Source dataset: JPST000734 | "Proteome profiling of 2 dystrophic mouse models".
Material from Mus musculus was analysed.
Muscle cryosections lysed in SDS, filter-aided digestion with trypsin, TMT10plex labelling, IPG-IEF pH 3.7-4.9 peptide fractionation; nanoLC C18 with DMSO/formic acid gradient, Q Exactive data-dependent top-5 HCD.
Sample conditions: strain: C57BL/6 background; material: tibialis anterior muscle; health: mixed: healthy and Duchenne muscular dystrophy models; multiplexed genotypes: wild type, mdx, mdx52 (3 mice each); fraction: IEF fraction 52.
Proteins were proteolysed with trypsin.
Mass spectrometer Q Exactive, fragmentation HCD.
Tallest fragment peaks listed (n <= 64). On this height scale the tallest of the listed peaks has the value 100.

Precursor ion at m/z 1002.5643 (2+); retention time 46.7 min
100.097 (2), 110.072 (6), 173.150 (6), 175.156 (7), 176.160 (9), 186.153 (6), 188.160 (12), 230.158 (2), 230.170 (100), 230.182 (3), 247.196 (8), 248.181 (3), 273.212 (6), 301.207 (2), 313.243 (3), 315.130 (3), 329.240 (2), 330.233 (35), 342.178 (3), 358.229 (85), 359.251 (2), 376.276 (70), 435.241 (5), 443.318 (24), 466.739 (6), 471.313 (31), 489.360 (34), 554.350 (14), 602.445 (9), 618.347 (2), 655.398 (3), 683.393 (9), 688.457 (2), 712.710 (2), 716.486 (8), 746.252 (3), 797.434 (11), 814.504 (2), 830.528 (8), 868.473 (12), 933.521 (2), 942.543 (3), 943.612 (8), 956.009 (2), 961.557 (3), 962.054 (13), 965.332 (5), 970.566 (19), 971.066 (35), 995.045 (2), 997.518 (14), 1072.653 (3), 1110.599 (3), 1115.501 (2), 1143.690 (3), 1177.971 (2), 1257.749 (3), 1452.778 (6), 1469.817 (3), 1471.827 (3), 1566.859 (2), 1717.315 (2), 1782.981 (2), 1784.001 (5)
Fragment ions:
| m/z | ion |
|---|---|
| 376.276 | y1+ +K[TMT6plex] |
| 489.360 | y2+ +I |
| 602.445 | y3+ +I |
| 716.486 | y4+ +N |
| 830.528 | y5+ +N |
| 943.612 | y6+ +I |
| 1072.653 | y7+ +E |
| 1143.690 | y8+ +A |
| 358.229 | b1+ +[TMT6plex]-Q |
| 471.313 | b2+ +I |
| 618.347 | b3+ +M[Oxidation] |
| 359.251 | y1-NH3+ |
| 1469.817 | y11-CH4SO+ |
| 554.350 | b3-CH4SO+ |
| 683.393 | b4-CH4SO+ |
| 797.434 | b5-CH4SO+ |
| 868.473 | b6-CH4SO+ |
| 997.518 | b7-CH4SO+ |
| 1110.599 | b8-CH4SO+ |
| 330.233 | a1+ |
| 443.318 | a2+ |
| 970.566 | prec-CH4SO++ |
| 315.130 | internal-ENA |
| 342.178 | internal-INN |
| 230.170 | intact tag |
| 971.066 | prec-CH4SO++ M+1 |
Candidates:
1. [TMT6plex]-QIM[Oxidation]ENAEINNIIK[TMT6plex] (confidence 99%)
PTMs: a TMT 6/10/11-plex tag on the N-terminus, oxidation on M3 and a TMT 6/10/11-plex tag on K13 | Molecular formula: C81[13C]8H152N20[15N]2O27S | Error: +0.7 ppm | Matched intensity: 78% | Precursor neutral mass: 2003.114 Da | Residues whose order the peaks leave open: E4-N5